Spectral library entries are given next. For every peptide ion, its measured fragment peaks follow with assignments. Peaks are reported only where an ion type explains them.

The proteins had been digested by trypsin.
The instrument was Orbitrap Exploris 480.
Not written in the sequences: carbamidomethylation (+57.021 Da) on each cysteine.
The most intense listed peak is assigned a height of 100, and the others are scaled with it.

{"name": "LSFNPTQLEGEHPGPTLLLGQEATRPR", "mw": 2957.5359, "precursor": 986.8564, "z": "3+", "mz": [110.071, 120.080, 173.128, 175.119, 201.122, 212.102, 234.123, 262.117, 272.170, 309.155, 327.166, 330.179, 349.150, 457.744, 462.232, 754.925, 788.392, 803.453, 871.975, 914.474, 936.503, 956.504, 965.016, 1020.538, 1021.034, 1029.537, 1086.083, 1141.591, 1150.110, 1200.630, 1240.157, 1240.635, 1249.156, 1306.193, 1379.706], "intensity": [7, 56, 7, 8, 18, 6, 7, 22, 9, 8, 11, 21, 8, 9, 14, 6, 7, 88, 36, 9, 7, 7, 69, 8, 12, 58, 59, 21, 29, 32, 7, 20, 100, 16, 9], "ann": ["immonium H", "immonium F", "a2", "y1", "b2", "internal NP", "internal FN-CO", "internal FN", "y2", "internal PTQ-H2O", "internal PTQ", "b3-H2O", "internal SFN", "y8^2", "b4", "y14^2", "b7", "y15^2", "y16^2", "y8", "y17^2", "y18-NH3^2", "y18^2", "y19-H2O^2", "y19-NH3^2", "y19^2", "y20^2", "y21-NH3^2", "y21^2", "y22^2", "y23-H2O^2", "y23-NH3^2", "y23^2", "y24^2", "y25^2"]}
Reliability: very strong, 99%